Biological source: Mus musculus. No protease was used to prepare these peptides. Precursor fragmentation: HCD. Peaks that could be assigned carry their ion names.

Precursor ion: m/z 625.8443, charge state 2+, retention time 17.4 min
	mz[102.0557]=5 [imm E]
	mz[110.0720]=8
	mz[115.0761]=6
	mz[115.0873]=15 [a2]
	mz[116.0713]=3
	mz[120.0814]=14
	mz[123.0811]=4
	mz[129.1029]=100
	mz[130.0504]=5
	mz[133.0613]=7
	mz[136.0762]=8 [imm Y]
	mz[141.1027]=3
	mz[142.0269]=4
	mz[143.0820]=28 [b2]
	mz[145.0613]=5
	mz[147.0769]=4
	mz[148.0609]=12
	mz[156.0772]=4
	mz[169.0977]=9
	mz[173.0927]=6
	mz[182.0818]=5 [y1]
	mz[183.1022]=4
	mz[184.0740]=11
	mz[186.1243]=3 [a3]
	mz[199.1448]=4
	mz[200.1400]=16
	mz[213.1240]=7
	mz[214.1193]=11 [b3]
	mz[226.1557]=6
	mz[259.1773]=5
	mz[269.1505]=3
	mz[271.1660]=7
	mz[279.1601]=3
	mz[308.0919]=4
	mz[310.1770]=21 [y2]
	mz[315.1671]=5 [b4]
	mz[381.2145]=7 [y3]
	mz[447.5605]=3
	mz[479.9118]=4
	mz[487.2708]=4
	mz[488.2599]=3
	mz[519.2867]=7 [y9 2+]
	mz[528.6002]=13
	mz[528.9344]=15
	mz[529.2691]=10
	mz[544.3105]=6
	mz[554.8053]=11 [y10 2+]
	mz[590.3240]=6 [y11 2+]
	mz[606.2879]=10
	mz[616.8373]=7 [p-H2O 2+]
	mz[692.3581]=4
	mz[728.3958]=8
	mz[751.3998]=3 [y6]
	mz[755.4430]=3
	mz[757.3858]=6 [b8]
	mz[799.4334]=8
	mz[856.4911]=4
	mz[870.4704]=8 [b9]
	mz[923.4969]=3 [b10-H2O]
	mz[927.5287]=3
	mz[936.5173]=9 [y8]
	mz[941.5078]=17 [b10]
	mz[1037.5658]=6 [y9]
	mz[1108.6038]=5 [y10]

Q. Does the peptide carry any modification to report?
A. No reportable modification.

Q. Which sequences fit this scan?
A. AAATGKQELAKY (almost certain)